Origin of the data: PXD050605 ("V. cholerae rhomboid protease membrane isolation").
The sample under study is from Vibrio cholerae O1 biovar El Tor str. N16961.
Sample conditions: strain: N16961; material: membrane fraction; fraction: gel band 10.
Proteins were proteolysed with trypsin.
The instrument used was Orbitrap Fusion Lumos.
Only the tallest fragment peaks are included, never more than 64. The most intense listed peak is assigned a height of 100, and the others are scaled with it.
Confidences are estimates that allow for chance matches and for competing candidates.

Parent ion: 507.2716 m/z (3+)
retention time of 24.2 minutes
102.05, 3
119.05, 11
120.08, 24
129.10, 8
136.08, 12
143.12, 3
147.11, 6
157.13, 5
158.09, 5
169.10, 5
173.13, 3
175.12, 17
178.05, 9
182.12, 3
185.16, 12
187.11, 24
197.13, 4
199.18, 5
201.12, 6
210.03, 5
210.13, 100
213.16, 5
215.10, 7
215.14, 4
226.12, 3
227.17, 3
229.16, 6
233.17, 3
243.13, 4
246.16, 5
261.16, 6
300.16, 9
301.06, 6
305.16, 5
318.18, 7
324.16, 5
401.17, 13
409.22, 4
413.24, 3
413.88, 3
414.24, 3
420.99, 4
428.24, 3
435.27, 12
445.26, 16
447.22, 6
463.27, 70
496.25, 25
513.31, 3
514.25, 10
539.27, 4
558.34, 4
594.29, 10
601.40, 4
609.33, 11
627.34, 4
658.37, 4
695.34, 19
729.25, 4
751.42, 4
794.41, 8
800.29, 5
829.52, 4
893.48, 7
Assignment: DVADLIVVTFEGNK
Est. probability: 50%
Alternative assignments: DVADIIVVTFEGNK, 50%
The I/L forms fit the peaks equally well.
Precursor neutral mass: 1518.793 Da
Peaks accounted for for the first candidate: 187.11: a2, 120.08: imm F, 695.34: y6, 401.17: b4, 609.33: b6-H2O, 594.29: y5, 514.25: b5, 300.16: int(ADL), 794.41: y7, 129.10: y1-H2O, 318.18: y3, 893.48: y8, 215.10: b2, 447.22: y4, 147.11: y1, 261.16: y2, 627.34: b6, 102.05: imm E, 413.24: int(ADLI)